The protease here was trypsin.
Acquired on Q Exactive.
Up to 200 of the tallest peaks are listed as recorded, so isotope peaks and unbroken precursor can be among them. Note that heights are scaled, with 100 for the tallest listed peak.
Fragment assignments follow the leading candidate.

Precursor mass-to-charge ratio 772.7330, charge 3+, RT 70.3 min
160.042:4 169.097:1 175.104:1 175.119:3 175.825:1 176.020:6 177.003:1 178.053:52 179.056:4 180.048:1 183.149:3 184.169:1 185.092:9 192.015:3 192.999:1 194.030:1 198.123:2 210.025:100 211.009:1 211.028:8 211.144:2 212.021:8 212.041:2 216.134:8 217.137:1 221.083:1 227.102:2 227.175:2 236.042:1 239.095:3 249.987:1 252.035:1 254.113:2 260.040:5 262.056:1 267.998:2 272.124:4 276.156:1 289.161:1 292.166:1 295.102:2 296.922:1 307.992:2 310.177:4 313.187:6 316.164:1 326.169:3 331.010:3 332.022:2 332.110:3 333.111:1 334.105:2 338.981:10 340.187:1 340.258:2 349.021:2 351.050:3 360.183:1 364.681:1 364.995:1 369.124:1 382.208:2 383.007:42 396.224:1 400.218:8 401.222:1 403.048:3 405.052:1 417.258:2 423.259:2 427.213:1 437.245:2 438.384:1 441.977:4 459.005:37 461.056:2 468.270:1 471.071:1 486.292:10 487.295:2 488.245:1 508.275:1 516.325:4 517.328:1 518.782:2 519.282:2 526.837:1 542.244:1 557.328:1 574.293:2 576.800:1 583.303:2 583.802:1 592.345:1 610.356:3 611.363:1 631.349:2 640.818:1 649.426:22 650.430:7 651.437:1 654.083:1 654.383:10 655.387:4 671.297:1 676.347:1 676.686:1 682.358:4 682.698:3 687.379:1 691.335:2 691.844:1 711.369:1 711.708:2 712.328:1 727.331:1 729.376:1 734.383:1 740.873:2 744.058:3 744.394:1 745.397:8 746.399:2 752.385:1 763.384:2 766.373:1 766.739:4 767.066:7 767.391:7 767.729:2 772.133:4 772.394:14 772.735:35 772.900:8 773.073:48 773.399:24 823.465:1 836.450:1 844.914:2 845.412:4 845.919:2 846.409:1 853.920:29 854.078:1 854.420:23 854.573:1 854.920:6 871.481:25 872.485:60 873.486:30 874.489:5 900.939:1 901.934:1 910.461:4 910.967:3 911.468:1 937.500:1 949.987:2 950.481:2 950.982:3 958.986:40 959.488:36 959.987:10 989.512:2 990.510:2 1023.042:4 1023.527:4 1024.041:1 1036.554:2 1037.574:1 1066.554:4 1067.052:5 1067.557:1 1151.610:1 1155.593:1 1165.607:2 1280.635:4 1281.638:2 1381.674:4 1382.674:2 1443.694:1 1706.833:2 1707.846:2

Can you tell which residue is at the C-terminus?
Arginine (R).

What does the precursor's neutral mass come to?
2315.177 Da; that is (m/z − 1.00728) times 3.

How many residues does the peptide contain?
The peptide has 20 residues.

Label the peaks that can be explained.
m/z 175.119: y(1)
m/z 289.161: y(2)
m/z 417.258: y(3)
m/z 516.325: y(4)
m/z 631.349: y(5)
m/z 745.397: y(6)
m/z 437.245: y(7)^2
m/z 1165.607: y(9)
m/z 583.303: y(9)^2
m/z 1381.674: y(11)
m/z 691.335: y(11)^2
m/z 740.873: y(12)^2
m/z 1706.833: y(14)
m/z 853.920: y(14)^2
m/z 910.461: y(15)^2
m/z 958.986: y(16)^2
m/z 1023.042: y(17)^2
m/z 682.358: y(17)^3
m/z 1066.554: y(18)^2
m/z 711.369: y(18)^3
m/z 185.092: b(2)
m/z 272.124: b(3)
m/z 400.218: b(4)
m/z 610.356: b(6)
m/z 836.450: b(8)
m/z 468.270: b(9)^2
m/z 1036.554: b(10)
m/z 518.782: b(10)^2
m/z 1151.610: b(11)
m/z 1280.635: b(12)
m/z 640.818: b(12)^2
m/z 1443.694: b(13)
m/z 900.939: b(16)^2
m/z 364.681: y(6)-17^2
m/z 574.293: y(9)-18^2
m/z 844.914: y(14)-18^2
m/z 845.412: y(14)-17^2
m/z 949.987: y(16)-18^2
m/z 254.113: b(3)-18
m/z 382.208: b(4)-18
m/z 592.345: b(6)-18
m/z 766.739: parent-18^3
m/z 767.066: parent-17^3
m/z 772.735: parent^3
m/z 313.187: int. PSK
m/z 326.169: int. PEV
m/z 340.187: int. LPE
m/z 542.244: int. PEVTD
m/z 401.222: b(4)+i
m/z 517.328: y(4)+i
m/z 519.282: b(10)^2+i
m/z 583.802: y(9)^2+i
m/z 611.363: b(6)+i
m/z 682.698: y(17)^3+i
m/z 711.708: y(18)^3+i
m/z 746.399: y(6)+i
m/z 773.073: parent^3+i
m/z 845.919: y(14)-17^2+i
m/z 854.420: y(14)^2+i
m/z 854.920: y(14)^2+2i
m/z 910.967: y(15)^2+i
m/z 911.468: y(15)^2+2i
m/z 950.481: y(16)-18^2+i
m/z 950.982: y(16)-18^2+2i
m/z 959.488: y(16)^2+i
m/z 959.987: y(16)^2+2i
m/z 1067.052: y(18)^2+i
m/z 1067.557: y(18)^2+2i
m/z 1281.638: b(12)+i
m/z 1382.674: y(11)+i
m/z 1707.846: y(14)+i

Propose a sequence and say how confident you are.
SPSKPLPEVTDEYKNDVKNR
ID confidence: near certain